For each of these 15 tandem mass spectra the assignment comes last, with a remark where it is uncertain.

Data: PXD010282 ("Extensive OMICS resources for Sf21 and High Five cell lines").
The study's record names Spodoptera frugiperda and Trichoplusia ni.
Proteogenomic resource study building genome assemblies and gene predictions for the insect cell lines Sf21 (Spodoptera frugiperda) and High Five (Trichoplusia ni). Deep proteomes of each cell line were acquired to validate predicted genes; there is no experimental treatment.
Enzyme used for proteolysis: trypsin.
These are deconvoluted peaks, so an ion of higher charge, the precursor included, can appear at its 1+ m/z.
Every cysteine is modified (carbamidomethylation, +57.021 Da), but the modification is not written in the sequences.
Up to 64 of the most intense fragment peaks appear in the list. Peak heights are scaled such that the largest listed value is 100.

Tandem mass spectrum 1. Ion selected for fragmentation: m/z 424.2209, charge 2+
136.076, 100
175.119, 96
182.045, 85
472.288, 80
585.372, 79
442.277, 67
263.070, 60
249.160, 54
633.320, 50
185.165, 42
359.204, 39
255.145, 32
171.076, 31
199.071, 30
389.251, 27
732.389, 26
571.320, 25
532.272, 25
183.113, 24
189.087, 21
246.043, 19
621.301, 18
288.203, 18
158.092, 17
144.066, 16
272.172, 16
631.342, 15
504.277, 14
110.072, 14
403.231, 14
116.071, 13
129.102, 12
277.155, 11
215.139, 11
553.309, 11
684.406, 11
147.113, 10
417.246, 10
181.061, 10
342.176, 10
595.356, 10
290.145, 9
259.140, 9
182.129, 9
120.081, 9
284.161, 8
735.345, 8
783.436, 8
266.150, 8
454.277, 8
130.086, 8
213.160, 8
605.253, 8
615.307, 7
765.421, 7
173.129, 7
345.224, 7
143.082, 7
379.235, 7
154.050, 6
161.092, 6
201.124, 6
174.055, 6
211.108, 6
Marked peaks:
  158.092 y(1)-NH3
  175.119 y(1)
  199.071 b(2)-CH4SO
  255.145 y(2)-NH3
  263.070 b(2)
  272.172 y(2)
  342.176 y(3)-NH3
  359.204 y(3)
  454.277 y(4)-H2O
  472.288 y(4)
  585.372 y(5)
Suggested sequence: DM[+15.9949]ILSPR [fairly high, 90%]

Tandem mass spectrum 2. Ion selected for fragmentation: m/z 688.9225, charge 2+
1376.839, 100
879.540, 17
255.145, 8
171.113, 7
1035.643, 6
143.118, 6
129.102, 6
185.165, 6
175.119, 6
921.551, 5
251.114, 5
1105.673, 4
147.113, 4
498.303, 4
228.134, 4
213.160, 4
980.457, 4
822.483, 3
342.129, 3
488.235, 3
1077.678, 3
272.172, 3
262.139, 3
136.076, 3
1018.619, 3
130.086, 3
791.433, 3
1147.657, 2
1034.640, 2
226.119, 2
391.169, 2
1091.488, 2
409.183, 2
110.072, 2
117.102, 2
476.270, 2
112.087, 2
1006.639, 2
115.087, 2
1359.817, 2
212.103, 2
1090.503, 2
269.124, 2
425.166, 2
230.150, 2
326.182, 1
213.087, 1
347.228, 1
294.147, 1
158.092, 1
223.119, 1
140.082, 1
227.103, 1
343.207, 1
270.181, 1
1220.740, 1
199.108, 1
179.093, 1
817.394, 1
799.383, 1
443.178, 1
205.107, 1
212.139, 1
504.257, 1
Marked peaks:
  112.087 imm. R-NH3
  158.092 y(1)-NH3
  175.119 y(1)
  185.165 a(2)
  213.160 b(2)
  226.119 internal PGA
  228.134 internal GAV
  255.145 y(2)-NH3
  270.181 internal AVV
  272.172 y(2)
  326.182 y(3)-NH3
  343.207 y(3)
  498.303 b(4)
  822.483 b(8)
  879.540 y(9)
  921.551 b(9)
  1006.639 a(10)
  1018.619 y(10)-NH3
  1034.640 b(10)
  1035.643 y(10)
  1077.678 a(11)
  1105.673 b(11)
  1147.657 y(11)-NH3
  1376.839 prec
Suggested sequence: LVERPGAVVLAPR [low, 55%]; or LVERPAGVVLAPR [low, 45%]

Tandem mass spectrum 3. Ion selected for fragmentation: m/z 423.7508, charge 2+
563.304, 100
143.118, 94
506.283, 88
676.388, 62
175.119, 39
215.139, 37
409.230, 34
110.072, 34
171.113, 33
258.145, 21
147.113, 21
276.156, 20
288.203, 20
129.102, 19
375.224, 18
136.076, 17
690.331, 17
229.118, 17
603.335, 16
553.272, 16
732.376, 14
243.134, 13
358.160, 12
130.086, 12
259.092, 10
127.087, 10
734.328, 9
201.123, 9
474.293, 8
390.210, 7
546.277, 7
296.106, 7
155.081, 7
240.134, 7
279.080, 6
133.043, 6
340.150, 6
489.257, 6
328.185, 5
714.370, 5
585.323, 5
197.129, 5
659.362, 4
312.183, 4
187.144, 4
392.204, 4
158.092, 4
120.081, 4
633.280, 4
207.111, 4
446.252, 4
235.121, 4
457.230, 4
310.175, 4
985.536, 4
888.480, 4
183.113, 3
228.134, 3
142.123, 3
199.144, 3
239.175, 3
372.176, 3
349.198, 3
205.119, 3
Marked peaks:
  110.072 imm. H
  127.087 internal GP-CO
  143.118 a(2)
  155.081 internal GP
  158.092 y(1)-NH3
  171.113 b(2)
  175.119 y(1)
  392.204 y(3)-NH3
  409.230 y(3)
  489.257 y(4)-NH3
  506.283 y(4)
  546.277 y(5)-NH3
  563.304 y(5)
  659.362 y(6)-NH3
  676.388 y(6)
Suggested sequence: GILGPPHR [fairly high, 95%]

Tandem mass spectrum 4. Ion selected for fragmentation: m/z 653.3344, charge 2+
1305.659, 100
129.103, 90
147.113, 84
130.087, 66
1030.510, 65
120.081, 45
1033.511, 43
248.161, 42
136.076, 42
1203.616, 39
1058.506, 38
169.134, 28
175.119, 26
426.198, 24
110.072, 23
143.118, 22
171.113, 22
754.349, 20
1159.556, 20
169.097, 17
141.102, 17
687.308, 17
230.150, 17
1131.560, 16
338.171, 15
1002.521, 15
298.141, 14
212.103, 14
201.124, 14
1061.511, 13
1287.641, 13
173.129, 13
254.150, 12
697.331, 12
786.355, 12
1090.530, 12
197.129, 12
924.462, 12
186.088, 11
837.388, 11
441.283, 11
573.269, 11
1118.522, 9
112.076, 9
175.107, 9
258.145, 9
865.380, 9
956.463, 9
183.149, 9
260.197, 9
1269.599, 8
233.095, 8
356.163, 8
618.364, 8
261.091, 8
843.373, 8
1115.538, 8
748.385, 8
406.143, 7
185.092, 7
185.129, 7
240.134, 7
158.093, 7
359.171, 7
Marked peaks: no assignments
Suggested sequence: no peptide assigned

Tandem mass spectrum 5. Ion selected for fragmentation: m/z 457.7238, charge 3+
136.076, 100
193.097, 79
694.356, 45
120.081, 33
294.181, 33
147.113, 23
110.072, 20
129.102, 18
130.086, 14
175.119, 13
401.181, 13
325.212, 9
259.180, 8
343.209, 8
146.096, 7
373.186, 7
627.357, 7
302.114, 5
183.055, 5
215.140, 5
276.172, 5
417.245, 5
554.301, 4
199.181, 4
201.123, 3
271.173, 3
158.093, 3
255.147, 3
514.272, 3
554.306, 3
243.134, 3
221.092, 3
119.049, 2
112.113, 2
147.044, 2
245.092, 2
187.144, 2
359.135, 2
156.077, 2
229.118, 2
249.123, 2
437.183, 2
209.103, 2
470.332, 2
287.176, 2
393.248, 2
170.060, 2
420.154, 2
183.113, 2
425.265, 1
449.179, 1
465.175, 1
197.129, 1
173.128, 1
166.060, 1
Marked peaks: no assignments
Suggested sequence: none found

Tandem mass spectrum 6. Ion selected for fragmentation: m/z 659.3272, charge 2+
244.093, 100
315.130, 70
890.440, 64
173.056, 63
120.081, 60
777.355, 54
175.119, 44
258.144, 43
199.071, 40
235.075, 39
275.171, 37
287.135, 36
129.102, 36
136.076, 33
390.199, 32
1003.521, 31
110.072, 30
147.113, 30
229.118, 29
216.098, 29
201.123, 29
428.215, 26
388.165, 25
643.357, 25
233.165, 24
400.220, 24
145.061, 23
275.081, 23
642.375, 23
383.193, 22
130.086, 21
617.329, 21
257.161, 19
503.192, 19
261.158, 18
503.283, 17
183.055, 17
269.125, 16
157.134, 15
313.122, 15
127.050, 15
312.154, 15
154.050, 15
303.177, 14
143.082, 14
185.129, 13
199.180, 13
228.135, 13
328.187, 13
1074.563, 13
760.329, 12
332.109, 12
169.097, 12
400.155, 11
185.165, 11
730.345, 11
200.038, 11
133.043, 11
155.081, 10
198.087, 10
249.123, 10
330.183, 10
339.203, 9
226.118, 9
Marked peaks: no assignments
Suggested sequence: unidentified

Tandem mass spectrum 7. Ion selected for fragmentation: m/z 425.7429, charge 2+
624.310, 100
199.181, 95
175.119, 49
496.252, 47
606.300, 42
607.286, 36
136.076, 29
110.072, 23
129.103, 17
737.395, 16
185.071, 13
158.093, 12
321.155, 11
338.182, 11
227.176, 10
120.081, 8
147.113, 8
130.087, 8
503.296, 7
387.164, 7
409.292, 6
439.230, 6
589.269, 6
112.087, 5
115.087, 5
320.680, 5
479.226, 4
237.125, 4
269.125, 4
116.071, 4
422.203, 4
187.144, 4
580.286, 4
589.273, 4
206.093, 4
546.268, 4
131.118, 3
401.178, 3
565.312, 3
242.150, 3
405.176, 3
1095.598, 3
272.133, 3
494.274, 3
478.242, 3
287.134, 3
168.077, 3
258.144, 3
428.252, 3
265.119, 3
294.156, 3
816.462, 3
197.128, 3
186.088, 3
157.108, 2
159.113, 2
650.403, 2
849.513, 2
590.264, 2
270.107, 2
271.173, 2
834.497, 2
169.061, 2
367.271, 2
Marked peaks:
  112.087 imm. R-NH3
  136.076 imm. Y
  157.108 y(1)-H2O
  158.093 y(1)-NH3
  175.119 y(1)
  186.088 internal QG
  199.181 a(2)
  227.176 b(2)
  237.125 internal TY-CO
  242.150 internal IQ
  265.119 internal TY
  269.125 internal QGT-H2O
  287.134 internal QGT
  321.155 y(2)-NH3
  338.182 y(2)
  422.203 y(3)-NH3
  439.230 y(3)
  478.242 y(4)-H2O
  479.226 y(4)-NH3
  496.252 y(4)
  606.300 y(5)-H2O
  607.286 y(5)-NH3
  624.310 y(5)
  737.395 y(6)
Suggested sequence: LIQGTYR [high, 98%]

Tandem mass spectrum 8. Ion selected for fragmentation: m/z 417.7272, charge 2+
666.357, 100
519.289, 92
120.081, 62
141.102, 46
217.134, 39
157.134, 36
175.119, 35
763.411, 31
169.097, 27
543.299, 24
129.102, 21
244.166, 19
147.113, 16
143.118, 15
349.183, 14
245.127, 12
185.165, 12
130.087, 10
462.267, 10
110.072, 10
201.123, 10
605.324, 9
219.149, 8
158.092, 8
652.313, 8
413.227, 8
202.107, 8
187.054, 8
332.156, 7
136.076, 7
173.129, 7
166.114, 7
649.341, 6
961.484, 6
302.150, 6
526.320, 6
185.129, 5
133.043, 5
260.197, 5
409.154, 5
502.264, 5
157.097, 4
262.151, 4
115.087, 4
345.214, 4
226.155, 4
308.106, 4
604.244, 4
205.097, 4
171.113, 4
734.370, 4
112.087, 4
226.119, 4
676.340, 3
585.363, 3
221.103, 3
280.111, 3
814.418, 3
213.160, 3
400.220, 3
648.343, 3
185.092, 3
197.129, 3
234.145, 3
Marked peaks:
  112.087 imm. R-NH3
  120.081 imm. F
  141.102 a(2)
  143.118 internal GL-CO
  158.092 y(1)-NH3
  169.097 b(2)
  171.113 internal GL
  173.129 internal LS-CO
  175.119 y(1)
  201.123 internal LS
  205.097 internal FG
  245.127 y(2)-NH3
  262.151 y(2)
  302.150 internal PFG
  332.156 y(3)-NH3
  349.183 y(3)
  462.267 y(4)
  502.264 y(5)-NH3
  519.289 y(5)
  648.343 y(6)-H2O
  666.357 y(6)
  763.411 y(7)
Suggested sequence: APFGLSSR [high, 99%]

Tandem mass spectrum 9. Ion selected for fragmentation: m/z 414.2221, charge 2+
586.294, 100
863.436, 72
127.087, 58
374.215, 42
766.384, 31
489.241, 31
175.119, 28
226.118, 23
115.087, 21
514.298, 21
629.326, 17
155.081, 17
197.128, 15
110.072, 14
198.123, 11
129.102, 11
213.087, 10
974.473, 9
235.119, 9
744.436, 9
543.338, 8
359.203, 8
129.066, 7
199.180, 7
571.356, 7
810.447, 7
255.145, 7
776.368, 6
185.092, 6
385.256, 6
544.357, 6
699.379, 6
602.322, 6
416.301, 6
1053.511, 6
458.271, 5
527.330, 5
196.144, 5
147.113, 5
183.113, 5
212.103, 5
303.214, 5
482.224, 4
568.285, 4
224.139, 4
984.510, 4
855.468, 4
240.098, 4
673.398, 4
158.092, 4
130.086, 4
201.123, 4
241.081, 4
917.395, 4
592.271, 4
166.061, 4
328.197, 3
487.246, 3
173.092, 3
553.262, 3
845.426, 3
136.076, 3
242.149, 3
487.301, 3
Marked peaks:
  129.066 b(2)
  158.092 y(1)-NH3
  175.119 y(1)
  224.139 b(3)-H2O
  242.149 b(3)
  374.215 y(4)
  489.241 y(5)
  568.285 y(6)-H2O
  586.294 y(6)
  699.379 y(7)
Suggested sequence: AGLPDGAAR [fairly high, 85%]; or something unlisted [very low, 15%]

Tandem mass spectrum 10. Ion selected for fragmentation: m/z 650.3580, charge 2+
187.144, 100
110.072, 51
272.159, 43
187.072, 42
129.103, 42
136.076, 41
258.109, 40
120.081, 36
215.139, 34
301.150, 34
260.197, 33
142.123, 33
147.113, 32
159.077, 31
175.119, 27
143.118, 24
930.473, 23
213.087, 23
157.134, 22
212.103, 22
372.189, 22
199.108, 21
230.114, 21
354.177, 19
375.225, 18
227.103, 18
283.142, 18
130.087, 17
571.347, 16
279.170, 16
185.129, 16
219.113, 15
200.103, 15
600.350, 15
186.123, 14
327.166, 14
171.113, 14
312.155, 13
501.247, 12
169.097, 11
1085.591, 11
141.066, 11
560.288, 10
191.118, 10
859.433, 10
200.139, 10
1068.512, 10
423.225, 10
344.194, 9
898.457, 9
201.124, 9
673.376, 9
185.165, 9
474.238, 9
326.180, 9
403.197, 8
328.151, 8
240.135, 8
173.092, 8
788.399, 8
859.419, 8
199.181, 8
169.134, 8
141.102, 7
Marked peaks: no assignments
Suggested sequence: not identified

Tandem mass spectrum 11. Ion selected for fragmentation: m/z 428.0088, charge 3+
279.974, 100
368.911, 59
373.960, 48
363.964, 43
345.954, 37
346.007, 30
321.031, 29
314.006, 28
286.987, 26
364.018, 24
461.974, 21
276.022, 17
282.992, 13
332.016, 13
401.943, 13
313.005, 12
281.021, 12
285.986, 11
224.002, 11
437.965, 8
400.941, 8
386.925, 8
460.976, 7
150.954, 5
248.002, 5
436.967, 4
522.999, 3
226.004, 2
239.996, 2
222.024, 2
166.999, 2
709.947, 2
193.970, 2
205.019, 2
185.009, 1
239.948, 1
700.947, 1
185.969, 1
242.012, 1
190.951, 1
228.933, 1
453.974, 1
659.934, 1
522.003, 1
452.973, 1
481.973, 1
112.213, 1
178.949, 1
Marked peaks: no assignments
Suggested sequence: not identified

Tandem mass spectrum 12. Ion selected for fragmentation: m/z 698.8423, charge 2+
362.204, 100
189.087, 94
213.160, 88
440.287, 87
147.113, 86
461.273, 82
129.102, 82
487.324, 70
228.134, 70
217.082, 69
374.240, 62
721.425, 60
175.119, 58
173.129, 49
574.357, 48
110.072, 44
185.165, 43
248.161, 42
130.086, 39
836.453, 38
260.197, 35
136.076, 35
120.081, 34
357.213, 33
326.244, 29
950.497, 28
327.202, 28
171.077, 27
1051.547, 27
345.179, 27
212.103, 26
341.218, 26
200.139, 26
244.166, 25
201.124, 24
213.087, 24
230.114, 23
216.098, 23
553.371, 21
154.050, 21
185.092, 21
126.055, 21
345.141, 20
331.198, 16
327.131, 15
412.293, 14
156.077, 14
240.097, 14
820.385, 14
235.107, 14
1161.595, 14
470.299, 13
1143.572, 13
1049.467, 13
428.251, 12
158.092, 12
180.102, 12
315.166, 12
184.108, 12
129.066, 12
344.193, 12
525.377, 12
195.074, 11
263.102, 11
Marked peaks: no assignments
Suggested sequence: no peptide assigned

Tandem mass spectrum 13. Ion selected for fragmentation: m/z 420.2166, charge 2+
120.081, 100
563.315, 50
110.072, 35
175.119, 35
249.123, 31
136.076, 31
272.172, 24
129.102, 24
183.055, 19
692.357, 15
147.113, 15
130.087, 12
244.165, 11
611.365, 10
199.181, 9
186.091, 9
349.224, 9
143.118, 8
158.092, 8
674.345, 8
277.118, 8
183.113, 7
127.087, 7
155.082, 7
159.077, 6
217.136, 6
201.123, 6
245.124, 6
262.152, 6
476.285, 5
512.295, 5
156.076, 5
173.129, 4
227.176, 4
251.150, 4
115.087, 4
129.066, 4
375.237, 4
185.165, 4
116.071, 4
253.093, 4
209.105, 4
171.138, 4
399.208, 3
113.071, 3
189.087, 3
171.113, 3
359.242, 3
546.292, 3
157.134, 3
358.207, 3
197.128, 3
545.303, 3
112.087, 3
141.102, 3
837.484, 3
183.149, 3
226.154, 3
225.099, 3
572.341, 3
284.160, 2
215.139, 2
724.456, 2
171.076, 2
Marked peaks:
  112.087 imm. R-NH3
  120.081 imm. F
  158.092 y(1)-NH3
  171.076 internal ST-H2O
  173.129 internal LS-CO
  175.119 y(1)
  183.113 internal LS-H2O
  189.087 internal ST
  197.128 internal TL-H2O
  201.123 internal LS
  215.139 internal TL
  245.124 y(2)-NH3
  249.123 a(2)
  262.152 y(2)
  277.118 b(2)
  358.207 y(3)-NH3
  375.237 y(3)
  476.285 y(4)
  545.303 y(5)-H2O
  546.292 y(5)-NH3
  563.315 y(5)
  674.345 y(6)-H2O
  692.357 y(6)
Suggested sequence: FESTLSR [fairly high, 95%]

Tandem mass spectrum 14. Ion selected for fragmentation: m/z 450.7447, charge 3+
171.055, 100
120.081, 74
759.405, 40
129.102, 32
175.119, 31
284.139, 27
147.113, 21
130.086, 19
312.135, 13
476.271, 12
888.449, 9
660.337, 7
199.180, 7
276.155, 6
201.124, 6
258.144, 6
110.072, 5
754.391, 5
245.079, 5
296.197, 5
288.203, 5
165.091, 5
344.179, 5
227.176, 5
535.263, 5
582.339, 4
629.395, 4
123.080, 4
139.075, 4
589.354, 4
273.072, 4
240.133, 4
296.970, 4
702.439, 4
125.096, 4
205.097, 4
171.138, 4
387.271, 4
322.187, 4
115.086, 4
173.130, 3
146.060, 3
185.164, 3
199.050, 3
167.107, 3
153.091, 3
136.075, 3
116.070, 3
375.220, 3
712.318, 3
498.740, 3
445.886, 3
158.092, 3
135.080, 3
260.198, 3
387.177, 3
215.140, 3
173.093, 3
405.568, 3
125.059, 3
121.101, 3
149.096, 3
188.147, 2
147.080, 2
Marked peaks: no assignments
Suggested sequence: no peptide assigned

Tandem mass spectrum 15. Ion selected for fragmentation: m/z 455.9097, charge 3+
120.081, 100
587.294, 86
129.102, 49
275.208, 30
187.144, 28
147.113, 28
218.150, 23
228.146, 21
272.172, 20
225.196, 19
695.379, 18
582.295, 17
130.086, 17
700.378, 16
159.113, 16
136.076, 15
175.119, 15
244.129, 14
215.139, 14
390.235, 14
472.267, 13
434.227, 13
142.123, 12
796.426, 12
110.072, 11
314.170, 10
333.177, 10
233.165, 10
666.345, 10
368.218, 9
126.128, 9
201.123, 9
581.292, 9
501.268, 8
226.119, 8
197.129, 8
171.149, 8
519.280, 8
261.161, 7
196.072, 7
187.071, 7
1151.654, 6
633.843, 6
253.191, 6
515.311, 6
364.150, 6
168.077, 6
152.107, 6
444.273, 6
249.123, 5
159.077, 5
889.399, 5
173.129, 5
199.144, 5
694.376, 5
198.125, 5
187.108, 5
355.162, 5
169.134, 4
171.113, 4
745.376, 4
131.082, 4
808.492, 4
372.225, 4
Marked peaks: no assignments
Suggested sequence: no reliable match